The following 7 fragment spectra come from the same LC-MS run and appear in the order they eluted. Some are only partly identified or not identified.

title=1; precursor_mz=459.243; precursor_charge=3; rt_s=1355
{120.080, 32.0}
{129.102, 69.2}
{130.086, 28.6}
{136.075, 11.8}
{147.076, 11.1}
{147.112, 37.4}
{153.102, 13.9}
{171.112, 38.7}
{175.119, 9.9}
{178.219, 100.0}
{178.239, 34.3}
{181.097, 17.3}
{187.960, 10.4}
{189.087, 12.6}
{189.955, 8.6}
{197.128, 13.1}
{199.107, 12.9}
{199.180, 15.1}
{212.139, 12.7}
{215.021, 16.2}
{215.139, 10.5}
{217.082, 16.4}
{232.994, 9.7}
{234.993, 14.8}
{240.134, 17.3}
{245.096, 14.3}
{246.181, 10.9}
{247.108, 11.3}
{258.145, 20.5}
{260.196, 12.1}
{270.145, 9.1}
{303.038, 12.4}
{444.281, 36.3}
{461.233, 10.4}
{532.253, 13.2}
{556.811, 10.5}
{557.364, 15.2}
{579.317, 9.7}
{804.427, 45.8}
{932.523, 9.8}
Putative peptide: TPPM[+15.9949]KPQTSMLK with an M+1 precursor (0.98)
Backbone bonds with an ion: 6 of 11
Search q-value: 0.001
Peak identities:
mz,ion
147.112,y1 +K
260.196,y2 +L
579.317,y5 +TSM
804.427,y7 +PQ
932.523,y8 +K
199.107,b2 +TP
129.102,y1-18
130.086,y1-17
181.097,b2-18
171.112,a2

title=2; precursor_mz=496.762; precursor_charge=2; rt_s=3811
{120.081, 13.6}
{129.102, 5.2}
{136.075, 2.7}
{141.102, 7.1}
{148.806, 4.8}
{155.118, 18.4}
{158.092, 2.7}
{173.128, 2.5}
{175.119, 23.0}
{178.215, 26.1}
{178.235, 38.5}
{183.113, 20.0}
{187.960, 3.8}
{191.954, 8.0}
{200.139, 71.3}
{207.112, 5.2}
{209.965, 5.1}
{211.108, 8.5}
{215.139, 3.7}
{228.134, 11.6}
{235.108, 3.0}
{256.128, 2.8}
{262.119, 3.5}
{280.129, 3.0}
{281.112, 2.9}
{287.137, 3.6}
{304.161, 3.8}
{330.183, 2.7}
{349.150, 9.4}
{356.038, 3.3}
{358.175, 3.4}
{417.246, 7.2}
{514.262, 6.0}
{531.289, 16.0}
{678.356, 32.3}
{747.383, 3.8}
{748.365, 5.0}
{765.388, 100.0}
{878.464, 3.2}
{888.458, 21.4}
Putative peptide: NLSFNIER (0.99)
Backbone bonds with an ion: 7 of 7
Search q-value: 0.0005
Peak identities:
mz,ion
175.119,y1 +R
304.161,y2 +E
417.246,y3 +I
531.289,y4 +N
678.356,y5 +F
765.388,y6 +S
878.464,y7 +L
228.134,b2 +NL
158.092,y1-17
287.137,y2-17
514.262,y4-17
747.383,y6-18
748.365,y6-17
211.108,b2-17
200.139,a2
207.112,internal-SF-28
235.108,internal-SF
262.119,internal-FN
349.150,internal-SFN
120.081,immonium F

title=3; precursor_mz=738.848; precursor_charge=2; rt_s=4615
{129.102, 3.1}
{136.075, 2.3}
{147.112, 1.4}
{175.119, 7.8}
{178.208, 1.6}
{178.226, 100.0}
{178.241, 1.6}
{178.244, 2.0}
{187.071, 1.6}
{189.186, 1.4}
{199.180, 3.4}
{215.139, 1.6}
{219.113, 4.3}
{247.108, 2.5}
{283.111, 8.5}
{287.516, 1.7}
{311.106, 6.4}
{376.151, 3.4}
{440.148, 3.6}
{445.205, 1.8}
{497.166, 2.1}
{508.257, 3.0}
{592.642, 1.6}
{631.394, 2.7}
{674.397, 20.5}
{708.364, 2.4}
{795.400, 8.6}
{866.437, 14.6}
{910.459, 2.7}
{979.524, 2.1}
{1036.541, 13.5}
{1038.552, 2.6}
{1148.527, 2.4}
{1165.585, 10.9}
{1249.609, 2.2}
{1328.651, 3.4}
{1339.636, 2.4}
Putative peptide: M[+15.9949]YEGLASTVAFDR with an M+1 precursor (0.99)
Backbone bonds with an ion: 9 of 12
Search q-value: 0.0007
Peak identities:
mz,ion
175.119,y1 +R
508.257,y4 +AFD
708.364,y6 +TV
795.400,y7 +S
866.437,y8 +A
979.524,y9 +L
1036.541,y10 +G
1165.585,y11 +E
1328.651,y12 +Y
311.106,b2 +M[+15.9949]Y
440.148,b3 +E
497.166,b4 +G
247.108,b2-64
376.151,b3-64
283.111,a2
136.075,immonium Y

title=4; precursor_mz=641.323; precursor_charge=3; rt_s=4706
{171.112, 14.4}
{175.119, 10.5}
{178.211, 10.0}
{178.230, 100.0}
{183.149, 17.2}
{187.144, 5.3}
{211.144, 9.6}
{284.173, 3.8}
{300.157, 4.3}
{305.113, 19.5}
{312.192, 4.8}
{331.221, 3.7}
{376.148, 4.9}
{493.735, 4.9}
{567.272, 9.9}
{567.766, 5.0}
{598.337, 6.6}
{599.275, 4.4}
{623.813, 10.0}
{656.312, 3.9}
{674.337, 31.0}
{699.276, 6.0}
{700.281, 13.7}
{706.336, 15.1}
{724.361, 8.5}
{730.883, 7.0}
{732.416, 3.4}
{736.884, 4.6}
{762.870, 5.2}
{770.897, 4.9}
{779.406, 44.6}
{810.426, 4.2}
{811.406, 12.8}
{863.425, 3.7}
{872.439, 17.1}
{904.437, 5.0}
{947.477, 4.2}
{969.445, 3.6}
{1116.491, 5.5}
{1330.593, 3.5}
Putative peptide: LGEPITLFGEQEM[+15.9949]ERR with an M+1 precursor (0.99)
Backbone bonds with an ion: 8 of 15
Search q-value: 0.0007
Peak identities:
mz,ion
175.119,y1 +R
331.221,y2 +R
599.275,y9^2
706.336,y11^2 +TL
762.870,y12^2 +I
811.406,y13^2 +P
904.437,y15^2 +GE
171.112,b2 +LG
300.157,b3 +E
567.272,y9-64^2
674.337,y11-64^2
730.883,y12-64^2
779.406,y13-64^2
872.439,y15-64^2

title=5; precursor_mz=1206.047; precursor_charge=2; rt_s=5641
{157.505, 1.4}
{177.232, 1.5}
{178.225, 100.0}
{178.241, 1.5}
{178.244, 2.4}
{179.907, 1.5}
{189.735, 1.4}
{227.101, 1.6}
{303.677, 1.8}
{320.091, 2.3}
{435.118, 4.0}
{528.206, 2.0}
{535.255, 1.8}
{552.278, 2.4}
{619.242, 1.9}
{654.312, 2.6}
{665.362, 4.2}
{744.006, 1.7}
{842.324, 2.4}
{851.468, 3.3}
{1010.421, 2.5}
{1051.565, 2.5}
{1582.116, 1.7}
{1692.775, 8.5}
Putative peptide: ALM[+15.9949]GDDVPEWDDQASVIQNYK with an M+1 precursor (0.90)
Backbone bonds with an ion: 5 of 20
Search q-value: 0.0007
Peak identities:
mz,ion
552.278,y4
665.362,y5 +I
851.468,y7 +SV
1692.775,y14
619.242,b6
535.255,y4-17
654.312,b7-64

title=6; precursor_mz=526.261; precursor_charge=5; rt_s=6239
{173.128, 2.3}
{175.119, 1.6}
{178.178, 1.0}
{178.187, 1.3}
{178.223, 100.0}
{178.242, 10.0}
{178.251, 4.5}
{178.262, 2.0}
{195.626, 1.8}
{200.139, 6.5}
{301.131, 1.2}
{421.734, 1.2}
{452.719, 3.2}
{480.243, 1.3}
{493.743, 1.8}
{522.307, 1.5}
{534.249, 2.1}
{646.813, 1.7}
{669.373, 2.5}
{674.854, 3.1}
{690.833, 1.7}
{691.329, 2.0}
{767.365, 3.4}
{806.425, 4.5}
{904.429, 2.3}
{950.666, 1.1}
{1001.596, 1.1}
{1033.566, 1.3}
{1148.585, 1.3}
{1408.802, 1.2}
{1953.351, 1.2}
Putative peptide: DRKPEC[+57.0215]SLFLAELYHDFDSKR with an M+1 precursor (0.90)
Backbone bonds with an ion: 7 of 20
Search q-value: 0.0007
Peak identities:
mz,ion
175.119,y1 +R
195.626,y3^2 +SK
767.365,y6 +DFD
904.429,y7 +H
452.719,y7^2
534.249,y8^2 +Y
690.833,y11^2 +AEL
493.743,b8^2
691.329,y11^2 iso1

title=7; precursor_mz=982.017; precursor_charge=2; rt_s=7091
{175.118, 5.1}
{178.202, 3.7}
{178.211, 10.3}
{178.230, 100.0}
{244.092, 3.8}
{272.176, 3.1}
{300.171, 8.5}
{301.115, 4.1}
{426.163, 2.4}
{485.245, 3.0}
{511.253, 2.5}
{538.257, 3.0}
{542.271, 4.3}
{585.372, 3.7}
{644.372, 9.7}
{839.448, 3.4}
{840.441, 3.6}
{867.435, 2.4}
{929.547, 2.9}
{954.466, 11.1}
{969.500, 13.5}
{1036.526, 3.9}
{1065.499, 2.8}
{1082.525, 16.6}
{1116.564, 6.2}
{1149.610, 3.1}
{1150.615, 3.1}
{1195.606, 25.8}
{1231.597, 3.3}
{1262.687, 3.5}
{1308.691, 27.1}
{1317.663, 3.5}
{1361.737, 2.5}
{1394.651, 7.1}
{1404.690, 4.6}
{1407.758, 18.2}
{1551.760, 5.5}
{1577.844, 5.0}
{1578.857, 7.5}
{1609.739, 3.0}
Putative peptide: AADQGLVILQS[+27.9949]PTVGYFR (0.40); or AADQGLVILQSPT[+27.9949]VGYFR (0.40)
Peak identities under the best match:
mz,ion
175.118,y1 +R
485.245,y3 +YF
542.271,y4 +G
954.466,y8
1082.525,y9 +Q
1195.606,y10 +L
1308.691,y11 +I
1407.758,y12 +V
1065.499,y9-17
426.163,b5-17
538.257,b6-18
301.115,internal-DQG

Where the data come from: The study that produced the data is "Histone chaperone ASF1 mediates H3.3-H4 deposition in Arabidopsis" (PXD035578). The biological material was derived from Arabidopsis thaliana. Experimental condition: strain: Col-0; method: IP-MS, 140 min gradient, Orbitrap. Protease: trypsin. The spectra were recorded with HCD fragmentation.